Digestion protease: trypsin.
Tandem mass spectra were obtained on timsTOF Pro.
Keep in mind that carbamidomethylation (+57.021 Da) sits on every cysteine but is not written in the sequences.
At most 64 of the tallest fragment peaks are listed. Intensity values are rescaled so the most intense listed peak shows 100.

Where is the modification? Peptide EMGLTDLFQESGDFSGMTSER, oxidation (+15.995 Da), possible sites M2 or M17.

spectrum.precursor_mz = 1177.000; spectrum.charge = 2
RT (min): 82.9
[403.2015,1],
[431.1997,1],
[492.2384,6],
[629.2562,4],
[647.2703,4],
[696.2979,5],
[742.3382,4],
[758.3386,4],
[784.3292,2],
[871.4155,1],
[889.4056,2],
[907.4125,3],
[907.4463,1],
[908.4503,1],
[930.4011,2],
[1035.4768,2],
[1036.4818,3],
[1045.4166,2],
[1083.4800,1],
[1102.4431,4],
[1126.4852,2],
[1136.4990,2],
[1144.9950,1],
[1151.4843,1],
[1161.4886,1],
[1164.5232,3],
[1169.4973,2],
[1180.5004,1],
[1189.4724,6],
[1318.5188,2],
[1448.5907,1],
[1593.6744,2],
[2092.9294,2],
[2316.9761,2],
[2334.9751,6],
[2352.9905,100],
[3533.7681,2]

For y6 at 696.2979, y10 at 1102.4431 and y11 at 1189.4724, M17 gives a match and placement on M2 gives none. Site = M17; peptide = EMGLTDLFQESGDFSGM[+15.9949]TSER.

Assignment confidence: high, 99%
Peak identities: y4 = 492.2384, y6 = 696.2979, y8 = 930.4011, y9 = 1045.4166, y10 = 1102.4431, y11 = 1189.4724, y12 = 1318.5188, y14 = 1593.6744, y19 = 2092.9294, b4 = 431.1997, b6 = 647.2703, b8 = 907.4125, b9 = 1035.4768, b10 = 1164.5232, b6-H2O = 629.2562, b7-H2O = 742.3382, b8-H2O = 889.4056, a4 = 403.2015, parent-CH4SO++ = 1144.9950, parent = 2352.9905